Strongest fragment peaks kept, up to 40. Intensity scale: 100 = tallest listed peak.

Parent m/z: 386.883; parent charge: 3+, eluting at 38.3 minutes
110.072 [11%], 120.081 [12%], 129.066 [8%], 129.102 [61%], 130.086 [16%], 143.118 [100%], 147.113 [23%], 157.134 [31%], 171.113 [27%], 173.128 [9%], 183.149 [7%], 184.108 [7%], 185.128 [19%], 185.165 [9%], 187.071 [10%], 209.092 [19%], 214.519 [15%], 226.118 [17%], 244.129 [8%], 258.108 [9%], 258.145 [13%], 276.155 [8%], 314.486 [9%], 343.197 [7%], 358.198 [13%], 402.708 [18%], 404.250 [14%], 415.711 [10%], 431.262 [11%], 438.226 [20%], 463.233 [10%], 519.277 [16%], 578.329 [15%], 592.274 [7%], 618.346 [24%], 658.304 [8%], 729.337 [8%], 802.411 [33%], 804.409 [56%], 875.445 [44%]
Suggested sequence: AVIAGEVDKEK
Confidence: 99%
PTMs: none
Calculated mass: 1157.6292 Da
Matched intensity: 70%
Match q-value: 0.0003
Neutral mass: 1157.627 Da
Order taken from the database: A1-V2, G5-E6
Interpreted peaks: 129.066 (internal-AG); 129.102 (y1-H2O); 130.086 (y1-NH3); 143.118 (a2); 147.113 (y1); 157.134 (internal-IA-CO); 171.113 (b2); 185.128 (internal-IA); 187.071 (internal-GE); 244.129 (internal-DK); 258.108 (internal-AGE); 258.145 (y2-H2O); 276.155 (y2); 343.197 (internal-VDK); 402.708 (y7^2); 404.250 (y3); 438.226 (y8^2); 519.277 (y4); 618.346 (y5); 804.409 (y7); 875.445 (y8)

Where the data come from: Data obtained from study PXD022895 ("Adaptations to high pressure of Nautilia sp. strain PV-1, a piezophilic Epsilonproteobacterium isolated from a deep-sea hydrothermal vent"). The sample was taken from Nautilia sp. PV-1. Sample conditions: strain: PV-1; material: cells; genome: NZ_CP026530. The enzyme used for digestion was trypsin. The spectra were recorded on Q Exactive HF.